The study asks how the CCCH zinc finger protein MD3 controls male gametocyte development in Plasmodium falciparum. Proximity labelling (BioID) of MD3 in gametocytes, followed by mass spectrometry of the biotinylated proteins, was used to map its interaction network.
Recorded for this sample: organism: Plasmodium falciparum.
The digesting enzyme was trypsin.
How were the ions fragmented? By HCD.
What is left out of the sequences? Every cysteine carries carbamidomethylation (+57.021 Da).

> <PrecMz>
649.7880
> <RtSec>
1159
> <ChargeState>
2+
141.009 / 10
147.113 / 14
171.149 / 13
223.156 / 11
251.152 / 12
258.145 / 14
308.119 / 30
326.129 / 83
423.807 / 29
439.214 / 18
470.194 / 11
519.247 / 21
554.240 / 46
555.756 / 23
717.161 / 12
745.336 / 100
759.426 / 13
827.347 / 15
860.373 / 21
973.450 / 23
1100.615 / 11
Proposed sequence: GMHLDPEDQEK 99%
Modifications: none; Elemental formula: C53H83N15O21S; Calculated monoisotopic mass: 1297.5609 Da; Error: +0.4 ppm; Matched intensity: 78%; Cleavages seen: 6 of 10; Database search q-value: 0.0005; Precursor neutral mass: 1297.561 Da
Interpreted peaks: 147.11 y1, 519.25 y4, 745.34 y6, 860.37 y7, 973.45 y8, 555.76 y9^2, 326.13 b3, 439.21 b4, 554.24 b5, 258.15 y2-H2O, 308.12 b3-H2O, 223.16 internal HL-CO, 251.15 internal HL